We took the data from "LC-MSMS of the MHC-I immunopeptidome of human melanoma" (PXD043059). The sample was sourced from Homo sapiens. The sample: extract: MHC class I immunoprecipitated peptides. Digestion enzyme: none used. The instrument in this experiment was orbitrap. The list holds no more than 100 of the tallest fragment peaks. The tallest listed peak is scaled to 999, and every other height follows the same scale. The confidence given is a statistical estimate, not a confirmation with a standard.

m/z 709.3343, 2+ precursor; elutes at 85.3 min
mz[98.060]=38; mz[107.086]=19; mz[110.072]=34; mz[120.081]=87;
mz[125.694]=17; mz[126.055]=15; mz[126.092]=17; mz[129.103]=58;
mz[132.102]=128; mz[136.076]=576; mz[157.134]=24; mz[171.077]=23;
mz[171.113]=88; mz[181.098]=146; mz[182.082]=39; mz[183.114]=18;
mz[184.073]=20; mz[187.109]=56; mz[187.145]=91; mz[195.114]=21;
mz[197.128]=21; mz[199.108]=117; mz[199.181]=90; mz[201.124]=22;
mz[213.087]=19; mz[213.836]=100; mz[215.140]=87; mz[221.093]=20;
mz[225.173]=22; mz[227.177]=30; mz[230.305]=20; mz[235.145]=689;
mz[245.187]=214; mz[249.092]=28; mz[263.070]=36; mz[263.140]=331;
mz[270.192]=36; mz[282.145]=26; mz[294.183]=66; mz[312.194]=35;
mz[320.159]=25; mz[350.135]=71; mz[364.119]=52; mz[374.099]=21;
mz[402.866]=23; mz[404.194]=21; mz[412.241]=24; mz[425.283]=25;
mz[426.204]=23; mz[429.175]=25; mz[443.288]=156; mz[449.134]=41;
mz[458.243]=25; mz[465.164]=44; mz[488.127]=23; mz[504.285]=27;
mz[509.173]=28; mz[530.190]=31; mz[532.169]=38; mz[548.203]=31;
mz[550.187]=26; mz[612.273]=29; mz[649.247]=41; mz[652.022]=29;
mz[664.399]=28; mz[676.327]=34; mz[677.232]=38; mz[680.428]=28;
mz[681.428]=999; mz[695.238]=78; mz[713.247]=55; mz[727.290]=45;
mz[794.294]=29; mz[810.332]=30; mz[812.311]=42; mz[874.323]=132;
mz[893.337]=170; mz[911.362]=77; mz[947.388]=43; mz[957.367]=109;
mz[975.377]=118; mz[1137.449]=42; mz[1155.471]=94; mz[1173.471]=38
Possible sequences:
1. YVYGEDM[Oxidation]TPTLL: 99%
Modified residues: oxidation on M7
Chemical formula: C64H96N12O22S
Calculated monoisotopic mass: 1416.6483 Da
Precursor error: +4.1 ppm
Bond coverage: 8 of 11
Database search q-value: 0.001
Organism: Homo sapiens
Stretches of unproven order: Y1-V2, G4-E5, P9-T10
Peak identities:
132.102 → y1 +L
245.187 → y2 +L
443.288 → y4 +PT
263.140 → b2 +YV
426.204 → b3 +Y
612.273 → b5 +GE
727.290 → b6 +D
874.323 → b7 +M[Oxidation]
975.377 → b8 +T
1173.471 → b10 +PT
227.177 → y2-H2O
810.332 → b7-CH4SO
957.367 → b8-H2O
1155.471 → b10-H2O
235.145 → a2
947.388 → a8
171.113 → TP-CO internal
181.098 → TP-H2O internal
187.145 → TL-CO internal
197.128 → TL-H2O internal
199.108 → TP internal
215.140 → TL internal
221.093 → YG internal
249.092 → M[Oxidation]T internal
263.070 → DM[Oxidation] internal
294.183 → PTL-H2O internal
312.194 → PTL internal
320.159 → VYG internal
350.135 → YGE internal
364.119 → DM[Oxidation]T internal
449.134 → GEDM[Oxidation] internal
465.164 → YGED internal
136.076 → imm Y